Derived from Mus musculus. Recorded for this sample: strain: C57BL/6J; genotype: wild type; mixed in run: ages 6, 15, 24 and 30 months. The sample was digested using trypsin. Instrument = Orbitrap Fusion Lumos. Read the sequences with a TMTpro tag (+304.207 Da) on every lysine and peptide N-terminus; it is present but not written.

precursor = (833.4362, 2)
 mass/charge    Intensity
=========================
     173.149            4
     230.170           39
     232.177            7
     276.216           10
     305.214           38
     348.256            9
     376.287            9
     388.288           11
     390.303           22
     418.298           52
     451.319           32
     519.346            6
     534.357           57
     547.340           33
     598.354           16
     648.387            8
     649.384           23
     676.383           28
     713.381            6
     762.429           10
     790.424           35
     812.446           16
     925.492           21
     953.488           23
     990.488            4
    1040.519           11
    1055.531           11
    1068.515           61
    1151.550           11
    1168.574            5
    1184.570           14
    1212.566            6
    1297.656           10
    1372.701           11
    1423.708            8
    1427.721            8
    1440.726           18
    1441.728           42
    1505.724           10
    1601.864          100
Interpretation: LEENYDM(+15.99)K 99%
PTMs: oxidation on M7 | Theoretical neutral mass: 1664.8577 Da | Precursor mass error: +0.1 ppm | Matched intensity: 64% | Bond coverage: 7 of 7 | Precursor neutral mass: 1664.858 Da | Order not fixed by the main ion series: none
Labelled peaks:
- 305.214: intact tag
- 390.303: a1
- 418.298: b1
- 451.319: y1
- 519.346: a2
- 534.357: y2-CH4SO
- 547.340: b2
- 598.354: y2
- 648.387: a3
- 649.384: y3-CH4SO
- 676.383: b3
- 713.381: y3
- 762.429: a4
- 790.424: b4
- 812.446: y4-CH4SO
- 925.492: a5
- 953.488: b5
- 990.488: y5
- 1040.519: a6
- 1055.531: y6-CH4SO
- 1068.515: b6
- 1151.550: b7-CH4SO
- 1184.570: y7-CH4SO